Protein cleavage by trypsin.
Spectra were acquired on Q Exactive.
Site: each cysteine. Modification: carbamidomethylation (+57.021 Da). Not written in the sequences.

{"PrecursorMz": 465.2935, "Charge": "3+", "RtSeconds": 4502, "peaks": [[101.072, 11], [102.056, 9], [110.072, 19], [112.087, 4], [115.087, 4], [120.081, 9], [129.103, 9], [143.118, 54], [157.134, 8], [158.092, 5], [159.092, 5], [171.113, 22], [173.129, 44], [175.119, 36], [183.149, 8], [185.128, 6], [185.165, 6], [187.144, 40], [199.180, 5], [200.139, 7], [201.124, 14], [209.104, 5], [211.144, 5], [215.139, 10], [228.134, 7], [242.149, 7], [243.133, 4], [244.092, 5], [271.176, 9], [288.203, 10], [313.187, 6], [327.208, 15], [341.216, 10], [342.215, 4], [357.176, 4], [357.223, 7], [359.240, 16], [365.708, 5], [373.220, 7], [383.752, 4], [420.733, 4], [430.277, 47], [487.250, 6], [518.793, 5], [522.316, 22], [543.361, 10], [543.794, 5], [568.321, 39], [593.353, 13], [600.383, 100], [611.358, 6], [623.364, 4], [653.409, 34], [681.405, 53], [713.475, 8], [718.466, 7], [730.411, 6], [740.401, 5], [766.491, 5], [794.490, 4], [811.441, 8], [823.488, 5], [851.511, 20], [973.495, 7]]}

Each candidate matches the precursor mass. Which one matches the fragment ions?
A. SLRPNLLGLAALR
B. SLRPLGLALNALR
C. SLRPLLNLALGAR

Pick A, SLRPNLLGLAALR. Tally of matched b and y ions: 13 for A, 5 for B and 5 for C.

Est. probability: 99%
Interpreted peaks: 175.119 (y1 +R), 288.203 (y2 +L), 359.240 (y3 +A), 430.277 (y4 +A), 543.361 (y5 +L), 600.383 (y6 +G), 713.475 (y7 +L), 201.124 (b2 +SL), 357.223 (b3 +R), 568.321 (b5 +PN), 681.405 (b6 +L), 794.490 (b7 +L), 851.511 (b8 +G), 158.092 (y1-17), 271.176 (y2-17), 342.215 (y3-17), 173.129 (a2), 653.409 (a6), 766.491 (a7), 143.118 (internal LG-28), 157.134 (internal LA-28), 171.113 (internal LG), 185.128 (internal LA), 200.139 (internal NL-28), 228.134 (internal NL), 242.149 (internal GLA), 313.187 (internal GLAA), 341.216 (internal NLL), 112.087 (immonium R-17)
Likely co-fragmented peptide: TLSLENLIDQHAPHIR, 4+, precursor 465.01. Ions: 215.139 (b2), 522.316 (y4), 593.353 (y5), 730.411 (y6), 973.495 (y8)